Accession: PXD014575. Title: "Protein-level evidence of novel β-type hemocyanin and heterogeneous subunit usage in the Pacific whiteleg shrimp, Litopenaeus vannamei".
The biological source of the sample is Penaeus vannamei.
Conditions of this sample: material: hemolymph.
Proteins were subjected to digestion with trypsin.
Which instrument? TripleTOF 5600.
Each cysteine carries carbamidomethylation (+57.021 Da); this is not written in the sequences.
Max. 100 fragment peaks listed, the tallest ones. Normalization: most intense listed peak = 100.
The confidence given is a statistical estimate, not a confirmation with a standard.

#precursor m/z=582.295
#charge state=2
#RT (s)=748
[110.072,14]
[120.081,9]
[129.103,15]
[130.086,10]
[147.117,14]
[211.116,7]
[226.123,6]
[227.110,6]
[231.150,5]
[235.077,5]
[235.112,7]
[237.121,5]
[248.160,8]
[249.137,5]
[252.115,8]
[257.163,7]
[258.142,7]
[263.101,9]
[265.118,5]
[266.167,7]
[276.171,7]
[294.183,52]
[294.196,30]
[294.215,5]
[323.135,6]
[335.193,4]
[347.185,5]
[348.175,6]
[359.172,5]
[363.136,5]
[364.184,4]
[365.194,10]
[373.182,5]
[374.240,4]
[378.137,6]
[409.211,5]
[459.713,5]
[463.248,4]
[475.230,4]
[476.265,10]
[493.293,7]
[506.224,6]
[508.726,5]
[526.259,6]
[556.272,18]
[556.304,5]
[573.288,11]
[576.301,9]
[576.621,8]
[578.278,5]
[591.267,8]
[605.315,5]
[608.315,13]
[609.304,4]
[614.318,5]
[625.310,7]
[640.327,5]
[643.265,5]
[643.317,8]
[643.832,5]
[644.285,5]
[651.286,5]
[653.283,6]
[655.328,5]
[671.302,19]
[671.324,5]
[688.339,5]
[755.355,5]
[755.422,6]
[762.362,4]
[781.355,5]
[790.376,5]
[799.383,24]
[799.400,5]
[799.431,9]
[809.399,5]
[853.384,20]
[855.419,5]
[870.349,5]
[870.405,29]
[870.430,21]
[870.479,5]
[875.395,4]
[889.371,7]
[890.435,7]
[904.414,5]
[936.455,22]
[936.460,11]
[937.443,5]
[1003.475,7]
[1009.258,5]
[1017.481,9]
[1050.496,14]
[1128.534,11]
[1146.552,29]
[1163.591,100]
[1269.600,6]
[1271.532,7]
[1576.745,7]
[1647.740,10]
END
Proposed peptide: LNHKDFDFK, confident
Chemical formula: C54H78N14O15; Explained intensity: 44%; Bonds covered: 8 of 8; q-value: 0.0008; Precursor neutral mass: 1162.575 Da; Order not fixed by the main ion series: none
Identified fragments: [(1163.591, "precursor"), (294.183, "y2"), (870.405, "b7"), (936.455, "y7"), (853.384, "b7-NH3"), (671.302, "y5"), (556.272, "y4"), (129.103, "y1-H2O"), (110.072, "H immonium"), (1050.496, "y8"), (608.315, "b5"), (573.288, "precursor-H2O++"), (130.086, "y1-NH3"), (365.194, "b3"), (476.265, "b4-NH3"), (120.081, "F immonium"), (1017.481, "b8"), (276.171, "y2-H2O"), (493.293, "b4"), (506.224, "int KDFD"), (653.283, "y5-H2O"), (409.211, "y3"), (799.400, "y6"), (347.185, "b3-H2O")]